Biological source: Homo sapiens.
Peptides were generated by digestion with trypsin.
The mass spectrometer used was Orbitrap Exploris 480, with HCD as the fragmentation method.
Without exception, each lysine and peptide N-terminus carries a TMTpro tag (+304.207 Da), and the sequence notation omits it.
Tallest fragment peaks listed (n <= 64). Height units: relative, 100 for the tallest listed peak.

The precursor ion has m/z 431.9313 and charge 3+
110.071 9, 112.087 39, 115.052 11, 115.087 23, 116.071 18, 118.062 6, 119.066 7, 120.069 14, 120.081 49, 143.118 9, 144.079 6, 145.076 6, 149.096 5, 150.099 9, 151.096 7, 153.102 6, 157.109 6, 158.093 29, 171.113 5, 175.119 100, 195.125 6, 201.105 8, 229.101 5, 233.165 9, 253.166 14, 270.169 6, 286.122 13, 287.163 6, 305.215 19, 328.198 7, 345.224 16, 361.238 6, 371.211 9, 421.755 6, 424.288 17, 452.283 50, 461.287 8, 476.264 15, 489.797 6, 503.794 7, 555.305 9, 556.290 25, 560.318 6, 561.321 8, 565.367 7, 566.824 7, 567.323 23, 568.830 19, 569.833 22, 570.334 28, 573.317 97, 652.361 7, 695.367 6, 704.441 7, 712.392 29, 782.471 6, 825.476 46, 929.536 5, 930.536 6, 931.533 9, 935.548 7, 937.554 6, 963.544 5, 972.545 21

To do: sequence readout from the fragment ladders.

The precursor at m/z 431.9313, charge 3+, has a neutral mass of 1292.772 Da.

Start at 19.018 (water plus a proton) and follow the y series from the C-terminus:
y1 175.119: +156.101 = R
y3 345.224: +170.105 = tentatively A + V, or G + L/I, order unknown
y4 476.264: +131.040 = M
y5 573.317: +97.053 = P
Remaining mass between the last y ion and MH+: 720.46 = a stretch that the mass alone does not identify

b ladder, starting at 1.007 for a proton, read from the N-terminus:
b1 452.283: +451.276 = F with the terminal +304.21
b2 565.367: +113.084 = L/I

Joining the ladders at b 565.367 and y 573.317: 156.10 = R

These steps get as far as FLRPM[gap 170.105]R, leaving the gaps open. L is written for L/I.

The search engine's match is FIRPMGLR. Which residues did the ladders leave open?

GL weighs 170.106, for the gap of 170.105.
Total: 1292.771 Da calculated, 1292.772 Da from the precursor.

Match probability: 0.99
Peak identities:
imm(R-NH3) 112.087
imm(F) 120.081
internal-GL-CO 143.118
y(1)-H2O 157.109
y(1)-NH3 158.093
internal-GL 171.113
y(1) 175.119
internal-PM-CO 201.105
internal-PM 229.101
internal-PMG 286.122
y(5) 2+ 287.163
cleaved tag 305.215
y(3)-NH3 328.198
y(3) 345.224
b(3) 2+ 361.238
y(7) 2+ 421.755
a(1) 424.288
b(1) 452.283
y(4) 476.264
b(6) 2+ 503.794
y(5)-NH3 556.290
b(2) 565.367
y(5) 573.317
b(3)-NH3 704.441
y(6)-NH3 712.392
y(7)-NH3 825.476